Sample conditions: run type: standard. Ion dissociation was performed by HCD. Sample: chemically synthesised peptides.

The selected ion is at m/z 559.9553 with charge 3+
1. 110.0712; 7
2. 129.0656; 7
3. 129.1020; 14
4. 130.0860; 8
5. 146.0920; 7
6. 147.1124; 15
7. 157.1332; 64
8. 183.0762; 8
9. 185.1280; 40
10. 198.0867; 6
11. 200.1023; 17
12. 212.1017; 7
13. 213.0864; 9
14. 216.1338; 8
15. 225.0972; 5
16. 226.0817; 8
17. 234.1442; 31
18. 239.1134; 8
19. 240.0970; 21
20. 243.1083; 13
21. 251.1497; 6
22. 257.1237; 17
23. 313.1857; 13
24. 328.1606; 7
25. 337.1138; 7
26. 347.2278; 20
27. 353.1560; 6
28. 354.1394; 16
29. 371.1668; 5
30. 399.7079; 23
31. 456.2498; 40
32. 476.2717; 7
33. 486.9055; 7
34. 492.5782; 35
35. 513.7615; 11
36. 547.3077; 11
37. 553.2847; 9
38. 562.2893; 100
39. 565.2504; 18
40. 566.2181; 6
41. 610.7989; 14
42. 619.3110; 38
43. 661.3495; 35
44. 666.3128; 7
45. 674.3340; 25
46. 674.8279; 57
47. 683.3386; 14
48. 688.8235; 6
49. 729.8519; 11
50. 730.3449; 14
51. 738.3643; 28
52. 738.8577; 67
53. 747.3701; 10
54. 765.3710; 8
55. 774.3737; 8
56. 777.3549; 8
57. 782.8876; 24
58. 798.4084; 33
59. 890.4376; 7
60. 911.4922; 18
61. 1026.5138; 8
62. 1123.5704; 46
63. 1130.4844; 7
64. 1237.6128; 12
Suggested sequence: LAQQNPDLHNAELSK - secure, 99%
Elemental formula: C71H116N22O25
Monoisotopic mass: 1676.8482 Da
Precursor mass error: -2.5 ppm
Share of listed intensity explained: 81%
Bonds covered: 14 of 14
Observed mass: 1676.844 Da
Order not shown by the fragments: none
Peak annotations:
- immonium H, 110.0712
- y1-H2O, 129.1020
- y1-NH3, 130.0860
- y1, 147.1124
- a2, 157.1332
- b2, 185.1280
- int. AQ, 200.1023
- int. NP, 212.1017
- int. PD, 213.0864
- y2-H2O, 216.1338
- y2, 234.1442
- int. QN, 243.1083
- int. LH, 251.1497
- int. QQ, 257.1237
- b3, 313.1857
- int. AQQ, 328.1606
- y3, 347.2278
- int. QQN, 371.1668
- y7^2, 399.7079
- y8^2, 456.2498
- y4, 476.2717
- y9^2, 513.7615
- y5, 547.3077
- y10-H2O^2, 553.2847
- y10^2, 562.2893
- y11-NH3^2, 610.7989
- y11^2, 619.3110
- y6, 661.3495
- b12^2, 666.3128
- y12-H2O^2, 674.3340
- y12-NH3^2, 674.8279
- y12^2, 683.3386
- y13-H2O^2, 738.3643
- y13-NH3^2, 738.8577
- y13^2, 747.3701
- y14-NH3^2, 774.3737
- y14^2, 782.8876
- y7, 798.4084
- y8, 911.4922
- y9, 1026.5138
- y10, 1123.5704
- y11, 1237.6128